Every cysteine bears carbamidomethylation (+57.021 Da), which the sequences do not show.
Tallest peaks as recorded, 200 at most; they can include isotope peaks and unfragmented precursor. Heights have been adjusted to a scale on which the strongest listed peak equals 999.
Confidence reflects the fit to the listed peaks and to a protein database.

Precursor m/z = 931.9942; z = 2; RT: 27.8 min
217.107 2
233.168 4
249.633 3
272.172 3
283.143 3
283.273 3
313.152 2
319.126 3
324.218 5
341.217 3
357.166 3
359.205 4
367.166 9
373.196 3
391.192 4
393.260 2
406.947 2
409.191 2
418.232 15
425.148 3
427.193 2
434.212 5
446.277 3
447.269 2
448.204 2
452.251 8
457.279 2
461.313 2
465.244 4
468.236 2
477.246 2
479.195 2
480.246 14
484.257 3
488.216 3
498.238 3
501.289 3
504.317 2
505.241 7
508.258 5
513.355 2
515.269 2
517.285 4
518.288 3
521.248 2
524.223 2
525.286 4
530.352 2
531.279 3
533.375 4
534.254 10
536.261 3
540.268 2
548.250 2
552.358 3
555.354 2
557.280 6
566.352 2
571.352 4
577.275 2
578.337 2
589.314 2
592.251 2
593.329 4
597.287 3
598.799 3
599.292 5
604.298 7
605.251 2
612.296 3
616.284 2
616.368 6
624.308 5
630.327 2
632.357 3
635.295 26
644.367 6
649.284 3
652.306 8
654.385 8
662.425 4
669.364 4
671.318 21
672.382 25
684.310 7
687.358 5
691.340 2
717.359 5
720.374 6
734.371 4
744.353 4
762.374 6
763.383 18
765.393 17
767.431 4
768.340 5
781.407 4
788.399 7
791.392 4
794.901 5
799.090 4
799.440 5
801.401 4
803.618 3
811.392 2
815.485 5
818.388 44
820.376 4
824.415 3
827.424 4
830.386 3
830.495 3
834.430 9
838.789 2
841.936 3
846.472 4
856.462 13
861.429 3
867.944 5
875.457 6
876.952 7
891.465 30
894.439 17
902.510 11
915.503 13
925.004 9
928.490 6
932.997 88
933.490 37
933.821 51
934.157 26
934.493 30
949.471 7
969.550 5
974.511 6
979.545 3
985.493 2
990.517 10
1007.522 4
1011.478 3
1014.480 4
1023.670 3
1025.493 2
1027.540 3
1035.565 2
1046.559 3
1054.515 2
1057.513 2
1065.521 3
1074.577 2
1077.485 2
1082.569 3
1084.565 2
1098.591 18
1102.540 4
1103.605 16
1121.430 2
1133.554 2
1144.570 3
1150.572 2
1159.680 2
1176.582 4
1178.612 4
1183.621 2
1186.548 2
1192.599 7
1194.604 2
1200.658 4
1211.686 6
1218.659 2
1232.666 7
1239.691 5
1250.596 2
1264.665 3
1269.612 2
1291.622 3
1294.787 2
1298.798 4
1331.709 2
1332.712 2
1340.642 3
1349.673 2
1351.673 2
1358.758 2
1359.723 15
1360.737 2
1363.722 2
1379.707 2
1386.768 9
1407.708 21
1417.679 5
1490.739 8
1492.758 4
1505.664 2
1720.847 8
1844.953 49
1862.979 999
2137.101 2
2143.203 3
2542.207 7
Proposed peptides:
#1 KDNFFIELGQPQWLK: 0.60
Marked peaks: y3 (446.277) | a4 (477.246) | b4-NH3 (488.216) | b4 (505.241) | b5-NH3 (635.295) | b5 (652.306) | b6 (765.393) | y6 (799.440) | y7 (856.462) | y14^2 (867.944) | b7 (894.439) | y8 (969.550) | b8 (1007.522) | y9 (1098.591) | b10 (1192.599) | y10 (1211.686) | y11 (1358.758) | precursor (1862.979)
Probable second peptide in the scan: LGFSEVELVQM[Oxidation]VVDGVK/2 at m/z 932.99, with y4 (418.232) | b5 (534.254) | y6 (616.368) | b8 (875.457) | y8 (891.465)

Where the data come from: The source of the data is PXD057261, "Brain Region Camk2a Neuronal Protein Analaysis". The sample under study is from Mus musculus. The sample: extract: BONCAT-labelled protein enrichment (DBCO beads). The protein sample was treated with trypsin for digestion. Instrument = timsTOF Pro.